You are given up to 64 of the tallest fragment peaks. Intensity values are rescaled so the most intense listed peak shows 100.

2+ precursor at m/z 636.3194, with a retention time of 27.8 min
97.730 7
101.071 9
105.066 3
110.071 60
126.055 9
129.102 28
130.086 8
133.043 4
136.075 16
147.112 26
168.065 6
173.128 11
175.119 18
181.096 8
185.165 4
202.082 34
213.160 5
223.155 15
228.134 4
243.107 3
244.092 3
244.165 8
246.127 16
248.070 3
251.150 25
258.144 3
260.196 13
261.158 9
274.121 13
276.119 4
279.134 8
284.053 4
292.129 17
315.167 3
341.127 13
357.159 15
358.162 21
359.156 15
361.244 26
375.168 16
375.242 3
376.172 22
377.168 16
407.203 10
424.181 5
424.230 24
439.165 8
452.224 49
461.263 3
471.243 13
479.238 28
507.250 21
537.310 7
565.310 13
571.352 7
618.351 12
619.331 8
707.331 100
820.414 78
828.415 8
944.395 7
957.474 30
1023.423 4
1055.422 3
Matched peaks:
mz,ion
175.119,y1
507.250,y5
707.331,y7
820.414,y8
957.474,y9
479.238,y9²⁺
202.082,b2
315.167,b3
452.224,b4
565.310,b5
424.230,a4
537.310,a5
223.155,int. LH-CO
228.134,int. NL
251.150,int. LH
276.119,int. STS
110.071,imm H
Ranked matches:
- SNLHIAESTSGR: near certain
Modified residues: none
Chemical formula: C51H86N18O20
Theoretical neutral mass: 1270.6266 Da
Precursor mass error: -1.8 ppm
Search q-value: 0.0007
Source protein: Large ribosomal subunit protein uL22m (Mrpl22, Q8BU88)
Residues: 132-143
Taxon: Mus musculus
Precursor neutral mass: 1270.624 Da
Residues whose order the peaks leave open: S1-N2, A6-E7, S8-G11

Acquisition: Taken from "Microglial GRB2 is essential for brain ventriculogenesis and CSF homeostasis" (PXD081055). Sample origin: Mus musculus. Recorded for this sample: material: whole brain; genotype: microglia-specific Grb2 knockout (Cx3cr1-Cre Grb2 fl/fl); health: hydrocephalus. Digested with trypsin. The spectra come from Q Exactive Plus, and fragmentation was by HCD.